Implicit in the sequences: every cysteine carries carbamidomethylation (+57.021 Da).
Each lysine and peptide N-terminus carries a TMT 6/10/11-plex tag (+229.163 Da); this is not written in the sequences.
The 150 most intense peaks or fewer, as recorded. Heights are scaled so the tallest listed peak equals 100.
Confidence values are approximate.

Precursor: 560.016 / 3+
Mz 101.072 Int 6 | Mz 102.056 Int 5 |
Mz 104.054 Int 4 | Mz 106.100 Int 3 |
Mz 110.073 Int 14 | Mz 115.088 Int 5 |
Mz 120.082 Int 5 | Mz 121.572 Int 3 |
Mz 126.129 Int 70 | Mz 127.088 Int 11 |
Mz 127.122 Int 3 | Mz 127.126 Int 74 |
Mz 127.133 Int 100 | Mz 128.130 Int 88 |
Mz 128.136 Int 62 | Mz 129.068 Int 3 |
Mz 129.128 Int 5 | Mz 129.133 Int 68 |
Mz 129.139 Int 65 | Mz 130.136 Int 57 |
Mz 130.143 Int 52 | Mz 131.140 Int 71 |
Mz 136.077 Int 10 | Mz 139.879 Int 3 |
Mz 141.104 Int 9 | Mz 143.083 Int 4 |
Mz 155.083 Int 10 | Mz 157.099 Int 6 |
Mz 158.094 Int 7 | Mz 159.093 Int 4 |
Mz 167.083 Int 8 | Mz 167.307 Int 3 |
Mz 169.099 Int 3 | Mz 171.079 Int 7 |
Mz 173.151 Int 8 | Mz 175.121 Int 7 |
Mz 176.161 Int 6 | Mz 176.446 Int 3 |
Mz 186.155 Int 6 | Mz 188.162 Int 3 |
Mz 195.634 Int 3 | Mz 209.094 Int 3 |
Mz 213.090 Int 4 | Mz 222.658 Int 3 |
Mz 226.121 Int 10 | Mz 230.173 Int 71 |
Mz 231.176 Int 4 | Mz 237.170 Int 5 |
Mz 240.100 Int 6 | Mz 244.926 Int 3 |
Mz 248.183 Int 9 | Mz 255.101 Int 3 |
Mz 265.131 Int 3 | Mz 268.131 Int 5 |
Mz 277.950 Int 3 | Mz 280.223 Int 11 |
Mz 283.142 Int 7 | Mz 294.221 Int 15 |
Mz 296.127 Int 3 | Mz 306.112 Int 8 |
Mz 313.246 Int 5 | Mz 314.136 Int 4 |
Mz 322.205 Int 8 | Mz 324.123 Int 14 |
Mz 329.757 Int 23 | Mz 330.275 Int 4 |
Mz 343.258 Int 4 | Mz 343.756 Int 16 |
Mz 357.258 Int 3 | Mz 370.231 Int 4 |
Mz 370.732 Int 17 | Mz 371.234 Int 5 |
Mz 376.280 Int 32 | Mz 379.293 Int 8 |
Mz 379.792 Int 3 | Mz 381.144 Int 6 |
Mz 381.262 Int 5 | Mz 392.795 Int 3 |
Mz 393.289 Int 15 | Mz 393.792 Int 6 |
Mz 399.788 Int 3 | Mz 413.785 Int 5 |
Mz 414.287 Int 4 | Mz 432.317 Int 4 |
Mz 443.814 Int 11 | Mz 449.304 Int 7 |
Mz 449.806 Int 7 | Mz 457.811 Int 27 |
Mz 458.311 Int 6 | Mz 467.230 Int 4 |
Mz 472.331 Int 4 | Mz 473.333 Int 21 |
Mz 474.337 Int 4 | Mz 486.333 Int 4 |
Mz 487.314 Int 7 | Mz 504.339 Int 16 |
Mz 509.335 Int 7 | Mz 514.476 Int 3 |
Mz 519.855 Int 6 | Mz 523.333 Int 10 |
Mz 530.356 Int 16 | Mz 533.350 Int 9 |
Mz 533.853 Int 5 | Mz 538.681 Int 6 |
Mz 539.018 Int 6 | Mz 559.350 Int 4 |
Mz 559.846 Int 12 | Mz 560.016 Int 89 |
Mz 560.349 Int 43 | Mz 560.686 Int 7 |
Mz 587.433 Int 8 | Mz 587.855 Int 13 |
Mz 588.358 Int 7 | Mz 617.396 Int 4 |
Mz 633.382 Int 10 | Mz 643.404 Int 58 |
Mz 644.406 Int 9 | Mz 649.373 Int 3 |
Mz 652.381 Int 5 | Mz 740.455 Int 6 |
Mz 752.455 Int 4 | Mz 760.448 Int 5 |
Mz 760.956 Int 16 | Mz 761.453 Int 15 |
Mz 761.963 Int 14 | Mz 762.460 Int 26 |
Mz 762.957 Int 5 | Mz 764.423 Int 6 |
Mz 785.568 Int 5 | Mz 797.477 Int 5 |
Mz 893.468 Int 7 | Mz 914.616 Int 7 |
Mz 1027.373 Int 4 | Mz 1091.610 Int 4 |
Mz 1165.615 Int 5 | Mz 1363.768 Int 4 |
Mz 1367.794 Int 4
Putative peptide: KVVEMEQK, very strong, 99%
PTMs: only the fixed ones | Monoisotopic mass: 1677.0104 Da | Matched intensity: 63% | Measured neutral mass: 1677.026 Da
Peak labels:
376.280 y1
504.339 y2
633.382 y3
764.423 y4
893.468 y5
1091.610 y7
587.433 b1
294.221 b1 2+
343.756 b2 2+
785.568 b3
393.289 b3 2+
914.616 b4
457.811 b4 2+
523.333 b5 2+
587.855 b6 2+
487.314 y2-NH3
449.304 b4-NH3 2+
560.016 precursor 3+
101.072 Q immonium
102.056 E immonium
104.054 M immonium
230.173 cleaved tag
126.129 reporter
127.122 reporter
127.126 reporter
127.133 reporter
128.130 reporter
128.136 reporter
129.128 reporter
129.133 reporter
129.139 reporter
130.136 reporter
130.143 reporter
131.140 reporter
231.176 cleaved tag isotope
393.792 b3 2+ isotope
449.806 b4-NH3 2+ isotope
458.311 b4 2+ isotope
560.349 precursor 3+ isotope
560.686 precursor 3+ 2nd isotope
588.358 b6 2+ isotope

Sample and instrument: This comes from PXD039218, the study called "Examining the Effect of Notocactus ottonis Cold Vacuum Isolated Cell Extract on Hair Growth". Recorded for this sample: organism: Mus musculus; material: skin; treatment: vehicle (propylene glycol, ethanol, water); time: 1 week; fraction: 4. Peptides were produced with trypsin as the protease. Tandem mass spectra were obtained on Q Exactive by means of HCD fragmentation.